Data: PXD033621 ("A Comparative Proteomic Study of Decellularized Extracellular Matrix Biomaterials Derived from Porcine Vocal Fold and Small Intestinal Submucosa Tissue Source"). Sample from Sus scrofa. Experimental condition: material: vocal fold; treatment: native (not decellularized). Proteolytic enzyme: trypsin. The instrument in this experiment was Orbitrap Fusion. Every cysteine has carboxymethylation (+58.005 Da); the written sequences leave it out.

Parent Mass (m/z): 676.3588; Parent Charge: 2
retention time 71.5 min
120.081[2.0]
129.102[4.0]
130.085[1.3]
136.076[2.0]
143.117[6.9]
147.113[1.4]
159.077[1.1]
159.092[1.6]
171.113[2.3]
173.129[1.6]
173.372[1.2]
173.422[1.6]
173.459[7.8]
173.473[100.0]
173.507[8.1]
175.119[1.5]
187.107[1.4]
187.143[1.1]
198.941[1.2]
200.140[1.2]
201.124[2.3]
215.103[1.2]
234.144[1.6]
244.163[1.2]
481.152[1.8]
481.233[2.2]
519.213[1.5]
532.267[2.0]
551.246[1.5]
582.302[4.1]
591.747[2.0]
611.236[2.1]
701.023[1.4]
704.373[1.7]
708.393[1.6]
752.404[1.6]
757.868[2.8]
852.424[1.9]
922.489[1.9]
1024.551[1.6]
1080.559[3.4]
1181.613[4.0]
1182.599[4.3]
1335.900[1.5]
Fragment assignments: imm(F) = 120.08, y_1-H2O = 129.10, y_1-NH3 = 130.09, a_2 = 143.12, y_1 = 147.11, b_2 = 171.11, y_2 = 234.14, a_3 = 244.16, y_10-NH3++ = 532.27, y_11-H2O++ = 582.30, y_6 = 708.39, y_8 = 922.49, y_10 = 1080.56, y_11 = 1181.61
Best hit: AVTGTDVDIVFSK
Certainty: 99%
PTMs: none
Chemical formula: C60H98N14O21
Matched intensity: 19%
Cleavages seen: 6 of 12
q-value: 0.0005
Protein match: Tubulin polymerization-promoting protein family member 3 (TPPP3, A0A8D0TL84)
Residues: 71-83
Taxon: Sus scrofa
Neutral mass: 1350.703 Da
Stretches of unproven order: A1-V2, G4-T5, D6-V7, D8-F11